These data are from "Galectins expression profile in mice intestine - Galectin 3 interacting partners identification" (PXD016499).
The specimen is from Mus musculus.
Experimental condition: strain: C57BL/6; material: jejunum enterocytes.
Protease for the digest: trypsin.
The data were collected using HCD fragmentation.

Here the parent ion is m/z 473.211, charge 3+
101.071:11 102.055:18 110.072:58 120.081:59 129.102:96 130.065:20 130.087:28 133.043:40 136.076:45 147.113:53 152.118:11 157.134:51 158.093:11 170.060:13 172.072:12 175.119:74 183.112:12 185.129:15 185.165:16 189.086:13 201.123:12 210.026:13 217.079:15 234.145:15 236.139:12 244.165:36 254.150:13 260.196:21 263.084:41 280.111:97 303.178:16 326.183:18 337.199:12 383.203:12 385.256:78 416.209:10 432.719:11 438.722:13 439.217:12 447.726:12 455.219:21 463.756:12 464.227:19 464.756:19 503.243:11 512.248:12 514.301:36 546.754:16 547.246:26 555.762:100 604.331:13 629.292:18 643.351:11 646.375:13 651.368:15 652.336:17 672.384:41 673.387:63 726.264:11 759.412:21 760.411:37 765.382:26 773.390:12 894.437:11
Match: C[Carbamidomethyl]FSEENHEPLR
Confidence: 99%
Mods: carbamidomethylation on C1
Molecular formula: C59H88N18O21S
Intensity explained: 44%
Cleavages seen: 9 of 10
Source protein: Vacuolar protein sorting-associated protein 35 (Vps35, Q9EQH3)
Neutral mass: 1416.611 Da
Order not fixed by the main ion series: P9-L10
Fragment annotation: immonium E at 102.055, immonium H at 110.072, immonium F at 120.081, a1 at 133.043, y1-NH3 at 158.093, y1 at 175.119, a2 at 280.111, y5++ at 326.183, y6++ at 383.203, y3 at 385.256, y7-H2O++ at 438.722, y7-NH3++ at 439.217, y7++ at 447.726, y8-H2O++ at 503.243, y8++ at 512.248, y4 at 514.301, y9-H2O++ at 546.754, y9-NH3++ at 547.246, y9++ at 555.762, y10++ at 629.292, y5 at 651.368, y7 at 894.437